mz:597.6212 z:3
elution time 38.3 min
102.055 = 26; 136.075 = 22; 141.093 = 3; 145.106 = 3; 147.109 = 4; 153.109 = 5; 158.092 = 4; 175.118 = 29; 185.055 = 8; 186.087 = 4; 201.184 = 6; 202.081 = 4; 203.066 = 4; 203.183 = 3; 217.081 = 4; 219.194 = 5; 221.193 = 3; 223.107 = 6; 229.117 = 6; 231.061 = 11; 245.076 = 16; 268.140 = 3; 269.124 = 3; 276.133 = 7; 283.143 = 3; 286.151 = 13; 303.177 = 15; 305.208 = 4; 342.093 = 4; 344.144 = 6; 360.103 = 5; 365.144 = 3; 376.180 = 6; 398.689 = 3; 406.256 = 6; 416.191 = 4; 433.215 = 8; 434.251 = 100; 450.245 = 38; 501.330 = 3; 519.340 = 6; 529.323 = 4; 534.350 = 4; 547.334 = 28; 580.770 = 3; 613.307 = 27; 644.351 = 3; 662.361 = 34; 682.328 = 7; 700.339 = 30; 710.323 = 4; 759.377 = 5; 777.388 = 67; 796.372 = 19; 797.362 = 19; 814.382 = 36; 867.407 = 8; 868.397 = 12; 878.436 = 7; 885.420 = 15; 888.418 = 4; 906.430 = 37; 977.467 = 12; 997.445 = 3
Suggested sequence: [iTRAQ8plex]-EIDDEANSYFQR
Estimated confidence: confident
Modifications: an iTRAQ 8-plex tag on the N-terminus; Calculated mass: 1789.8426 Da; Error: -0.4 ppm; Bonds covered: 11 of 11; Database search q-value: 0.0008; Order taken from the database: none
Fragment annotation:
102.055 = 26 = imm(E); 136.075 = 22 = imm(Y); 141.093 = 3 = n/a; 145.106 = 3 = n/a; 147.109 = 4 = n/a; 153.109 = 5 = n/a; 158.092 = 4 = y1-NH3; 175.118 = 29 = y1; 185.055 = 8 = n/a; 186.087 = 4 = int. AN; 201.184 = 6 = n/a; 202.081 = 4 = int. NS; 203.066 = 4 = int. DD-CO; 203.183 = 3 = n/a; 217.081 = 4 = int. DE-CO; 219.194 = 5 = n/a; 221.193 = 3 = n/a; 223.107 = 6 = n/a; 229.117 = 6 = int. ID; 231.061 = 11 = int. DD; 245.076 = 16 = int. DE; 268.140 = 3 = n/a; 269.124 = 3 = n/a; 276.133 = 7 = int. FQ; 283.143 = 3 = n/a; 286.151 = 13 = y2-NH3; 303.177 = 15 = y2; 305.208 = 4 = intact tag; 342.093 = 4 = int. DDE-H2O; 344.144 = 6 = int. IDD; 360.103 = 5 = int. DDE; 365.144 = 3 = int. NSY; 376.180 = 6 = n/a; 398.689 = 3 = y6-H2O^2; 406.256 = 6 = a1; 416.191 = 4 = n/a; 433.215 = 8 = y3-NH3; 434.251 = 100 = b1; 450.245 = 38 = y3; 501.330 = 3 = n/a; 519.340 = 6 = a2; 529.323 = 4 = b2-H2O; 534.350 = 4 = n/a; 547.334 = 28 = b2; 580.770 = 3 = n/a; 613.307 = 27 = y4; 644.351 = 3 = b3-H2O; 662.361 = 34 = b3; 682.328 = 7 = y5-H2O; 700.339 = 30 = y5; 710.323 = 4 = n/a; 759.377 = 5 = b4-H2O; 777.388 = 67 = b4; 796.372 = 19 = y6-H2O; 797.362 = 19 = y6-NH3; 814.382 = 36 = y6; 867.407 = 8 = y7-H2O; 868.397 = 12 = y7-NH3; 878.436 = 7 = a5; 885.420 = 15 = y7; 888.418 = 4 = b5-H2O; 906.430 = 37 = b5; 977.467 = 12 = b6; 997.445 = 3 = y8-NH3

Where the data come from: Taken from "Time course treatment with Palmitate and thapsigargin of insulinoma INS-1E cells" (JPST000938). Taxon: Rattus rattus. The sample: material: INS-1E insulinoma cells; strain: INS-1E. Proteolysis was carried out with trypsin. Instrument: LTQ Orbitrap Velos, HCD.